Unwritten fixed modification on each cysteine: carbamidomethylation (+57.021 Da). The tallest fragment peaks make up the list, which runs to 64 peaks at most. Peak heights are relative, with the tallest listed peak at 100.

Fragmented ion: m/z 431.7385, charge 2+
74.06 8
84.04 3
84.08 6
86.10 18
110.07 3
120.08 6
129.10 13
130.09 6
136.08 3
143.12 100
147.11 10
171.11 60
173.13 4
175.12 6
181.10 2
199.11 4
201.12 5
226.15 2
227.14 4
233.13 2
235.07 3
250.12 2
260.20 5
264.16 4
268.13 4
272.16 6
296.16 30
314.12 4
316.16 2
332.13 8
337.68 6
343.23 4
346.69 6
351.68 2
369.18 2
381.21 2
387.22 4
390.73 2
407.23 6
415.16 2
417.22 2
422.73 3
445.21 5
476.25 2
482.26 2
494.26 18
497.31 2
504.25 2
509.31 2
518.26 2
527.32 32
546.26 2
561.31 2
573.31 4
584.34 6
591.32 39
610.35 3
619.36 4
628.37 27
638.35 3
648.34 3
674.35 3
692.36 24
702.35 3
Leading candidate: AVTPSM[Oxidation]LK
Probability: 99%
Runners-up: none
PTMs: oxidation on M6 | Error: -0.6 ppm | Bond coverage: 6 of 7 | Residues the ladder does not order: A1-V2
What each peak is: 143.12 (a2+); 171.11 (b2+); 591.32 (y5+); 527.32 (y5-CH4SO+); 296.16 (y5++); 628.37 (y6-CH4SO+); 692.36 (y6+); 494.26 (y4+); 86.10 (L/I immonium); 129.10 (y1-H2O+); 147.11 (y1+); 332.13 (internal PSM[Oxidation]); 74.06 (T immonium); 272.16 (b3+); 84.08 (K-NH3 immonium); 407.23 (y3+); 346.69 (y6++); 130.09 (y1-NH3+); 337.68 (y6-H2O++); 260.20 (y2+); 445.21 (internal PSM[Oxidation]L); 201.12 (internal VT); 343.23 (y3-CH4SO+); 314.12 (internal PSM[Oxidation]-H2O); 264.16 (y5-CH4SO++); 173.13 (internal VT-CO); 199.11 (internal TP); 387.22 (y7-H2O++); 573.31 (y5-H2O+); 674.35 (y6-H2O+); 422.73 (prec-H2O++); 235.07 (internal SM[Oxidation]); 181.10 (internal TP-H2O); 476.25 (y4-H2O+)

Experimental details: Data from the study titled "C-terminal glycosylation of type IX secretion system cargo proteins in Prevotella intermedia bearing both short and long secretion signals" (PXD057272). The sample derives from Prevotella intermedia ATCC 25611 = DSM 20706. Sample details: strain: ATCC 25611; medium: brain-heart infusion and tryptic soy broth with hemin, vitamin K and cysteine; time: 24 h growth. For digestion, trypsin was used. MS/MS acquired on Orbitrap Fusion Lumos.